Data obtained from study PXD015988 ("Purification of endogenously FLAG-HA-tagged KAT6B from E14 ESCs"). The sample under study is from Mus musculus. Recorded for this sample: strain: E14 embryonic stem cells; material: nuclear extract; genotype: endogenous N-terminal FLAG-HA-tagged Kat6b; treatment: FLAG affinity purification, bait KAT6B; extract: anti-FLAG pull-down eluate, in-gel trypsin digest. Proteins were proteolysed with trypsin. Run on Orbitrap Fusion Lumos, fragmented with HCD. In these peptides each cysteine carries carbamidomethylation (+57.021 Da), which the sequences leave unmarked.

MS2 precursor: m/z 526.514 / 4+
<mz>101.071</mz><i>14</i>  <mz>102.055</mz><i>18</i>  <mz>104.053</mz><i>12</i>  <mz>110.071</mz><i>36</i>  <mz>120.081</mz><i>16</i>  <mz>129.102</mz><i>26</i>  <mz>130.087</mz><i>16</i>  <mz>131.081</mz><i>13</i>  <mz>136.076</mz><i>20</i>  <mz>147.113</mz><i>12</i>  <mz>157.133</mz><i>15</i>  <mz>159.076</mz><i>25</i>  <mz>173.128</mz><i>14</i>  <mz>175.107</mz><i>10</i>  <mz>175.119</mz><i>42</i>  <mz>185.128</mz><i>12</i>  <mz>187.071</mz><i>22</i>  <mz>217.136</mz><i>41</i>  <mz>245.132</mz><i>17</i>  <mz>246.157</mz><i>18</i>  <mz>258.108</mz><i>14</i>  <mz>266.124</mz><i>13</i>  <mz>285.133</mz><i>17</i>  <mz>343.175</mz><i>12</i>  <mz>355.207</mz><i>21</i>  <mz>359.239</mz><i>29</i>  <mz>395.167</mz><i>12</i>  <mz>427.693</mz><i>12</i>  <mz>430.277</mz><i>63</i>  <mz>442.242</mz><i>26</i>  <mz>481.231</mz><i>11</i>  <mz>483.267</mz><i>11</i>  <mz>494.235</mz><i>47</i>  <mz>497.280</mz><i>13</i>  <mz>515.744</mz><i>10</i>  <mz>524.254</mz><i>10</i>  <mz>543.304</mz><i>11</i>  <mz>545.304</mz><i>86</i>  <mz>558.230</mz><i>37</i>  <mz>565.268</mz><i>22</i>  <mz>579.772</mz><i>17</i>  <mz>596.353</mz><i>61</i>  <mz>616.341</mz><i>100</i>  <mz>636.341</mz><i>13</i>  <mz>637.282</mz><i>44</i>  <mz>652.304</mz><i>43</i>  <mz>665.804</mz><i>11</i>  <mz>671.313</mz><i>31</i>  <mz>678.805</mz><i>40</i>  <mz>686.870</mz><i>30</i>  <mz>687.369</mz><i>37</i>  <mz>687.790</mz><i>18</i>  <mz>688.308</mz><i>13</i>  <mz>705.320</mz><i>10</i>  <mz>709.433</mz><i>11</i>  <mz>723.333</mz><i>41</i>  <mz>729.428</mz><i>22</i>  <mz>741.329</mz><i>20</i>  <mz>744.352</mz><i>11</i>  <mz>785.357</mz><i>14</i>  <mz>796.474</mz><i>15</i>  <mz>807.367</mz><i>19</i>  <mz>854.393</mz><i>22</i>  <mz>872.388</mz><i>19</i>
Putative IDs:
1) RGEVKDSEEQDTLADALAR 0.99
Modified residues: none
Chemical formula: C85H143N27O35
Cleavages seen: 12 of 18
Residues whose order the peaks leave open: R1-E3, K5-E9
Labelled peaks: y(6)+ 616.341, y(5)+ 545.304, y(4)+ 430.277, b(11)++ 637.282, y(1)+ 175.119, b(12)-H2O++ 678.805, y(3)+ 359.239, b(4)+ 442.242, y(7)+ 729.428, Imm-E 102.055, y(2)+ 246.157, b(10)++ 579.772, internal ADA 258.108, Imm-Q 101.071, b(3)+ 343.175, b(13)++ 744.352, b(9)++ 515.744